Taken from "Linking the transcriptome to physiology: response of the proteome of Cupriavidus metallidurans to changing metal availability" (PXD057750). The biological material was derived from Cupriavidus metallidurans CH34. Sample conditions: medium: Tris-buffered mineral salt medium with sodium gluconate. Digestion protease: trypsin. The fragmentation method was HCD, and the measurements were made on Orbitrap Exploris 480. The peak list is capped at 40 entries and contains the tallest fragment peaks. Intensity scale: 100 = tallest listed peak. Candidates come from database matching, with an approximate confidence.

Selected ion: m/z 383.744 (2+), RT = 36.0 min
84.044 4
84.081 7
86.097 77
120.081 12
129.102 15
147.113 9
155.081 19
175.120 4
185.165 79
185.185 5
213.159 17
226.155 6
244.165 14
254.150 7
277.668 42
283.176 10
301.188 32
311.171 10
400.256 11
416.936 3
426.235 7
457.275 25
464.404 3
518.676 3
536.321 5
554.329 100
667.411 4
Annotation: 147.11 [y1], 244.17 [y2], 301.19 [y3], 400.26 [y4], 457.28 [y5], 554.33 [y6], 277.67 [y6^2], 667.41 [y7], 213.16 [b2], 129.10 [y1-H2O], 226.16 [y2-H2O], 283.18 [y3-H2O], 185.17 [a2], 155.08 [internal PG], 254.15 [internal PGV], 311.17 [internal PGVG], 84.08 [imm K-NH3], 86.10 [imm L/I]
Assignment: VLPGVGPK, almost certain, 99%
Molecular formula: C36H63N9O9
Calculated mass: 765.4749 Da
Bond coverage: 7 of 7
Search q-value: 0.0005
Species: Cupriavidus metallidurans
Measured neutral mass: 765.473 Da
Order taken from the database: none